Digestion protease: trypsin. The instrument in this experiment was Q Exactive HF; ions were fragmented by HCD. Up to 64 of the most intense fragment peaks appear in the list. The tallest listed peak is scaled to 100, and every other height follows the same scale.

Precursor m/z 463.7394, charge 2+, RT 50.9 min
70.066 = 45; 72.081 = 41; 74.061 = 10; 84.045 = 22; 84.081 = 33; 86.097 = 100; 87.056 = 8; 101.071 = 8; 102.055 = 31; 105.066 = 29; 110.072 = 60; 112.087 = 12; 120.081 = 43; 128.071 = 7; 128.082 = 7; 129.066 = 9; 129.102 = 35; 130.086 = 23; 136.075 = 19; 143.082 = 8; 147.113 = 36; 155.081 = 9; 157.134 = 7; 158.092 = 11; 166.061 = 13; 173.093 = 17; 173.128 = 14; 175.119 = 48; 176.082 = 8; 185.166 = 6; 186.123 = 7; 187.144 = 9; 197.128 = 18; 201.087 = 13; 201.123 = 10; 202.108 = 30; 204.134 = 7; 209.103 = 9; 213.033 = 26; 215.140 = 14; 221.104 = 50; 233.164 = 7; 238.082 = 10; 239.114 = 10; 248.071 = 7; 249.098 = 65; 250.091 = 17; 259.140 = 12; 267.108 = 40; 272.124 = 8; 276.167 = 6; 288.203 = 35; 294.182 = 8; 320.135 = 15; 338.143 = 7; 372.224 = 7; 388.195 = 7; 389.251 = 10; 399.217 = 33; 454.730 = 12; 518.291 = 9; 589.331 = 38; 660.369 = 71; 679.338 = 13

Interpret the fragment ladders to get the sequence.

Neutral mass 925.464 Da (precursor m/z 463.7394, 2+).

y fragments, read from the C-terminus, starting with one water and one proton (19.018):
y1 175.119: +156.101 = R
y2 276.167: +101.048 = T
y3 389.251: +113.084 = L/I
y4 518.291: +129.040 = E
y5 589.331: +71.040 = A
y6 660.369: +71.038 = A
Last y ion to whole peptide (MH+): 266.10 = a gap consistent with E + H

Take a proton (1.007) as the start and read the b series from the N-terminus:
b2 267.108: +266.101 = a gap consistent with E + H
b3 338.143: +71.035 = A

Sequence with mass gaps: {266.101}AAELTR. I and L are not distinguished.

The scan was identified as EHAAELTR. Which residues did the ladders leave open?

Gap 266.101 -> EH (266.102)
The peptide's calculated mass is 925.462 Da.

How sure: near certain, 99%
Assignments: 175.119 = y1, 276.167 = y2, 389.251 = y3, 518.291 = y4, 589.331 = y5, 660.369 = y6, 399.217 = y7^2+, 267.108 = b2, 338.143 = b3, 158.092 = y1-NH3, 259.140 = y2-NH3, 372.224 = y3-NH3, 249.098 = b2-H2O, 320.135 = b3-H2O, 102.055 = a1, 239.114 = a2, 454.730 = precursor-H2O^2+, 143.082 = AA internal, 173.093 = AE-CO internal, 187.144 = LT-CO internal, 197.128 = LT-H2O internal, 201.087 = AE internal, 209.103 = HA internal, 215.140 = LT internal, 272.124 = AAE internal, 74.061 = Imm-T, 84.045 = Imm-E-H2O, 86.097 = Imm-L/I, 110.072 = Imm-H, 112.087 = Imm-R-NH3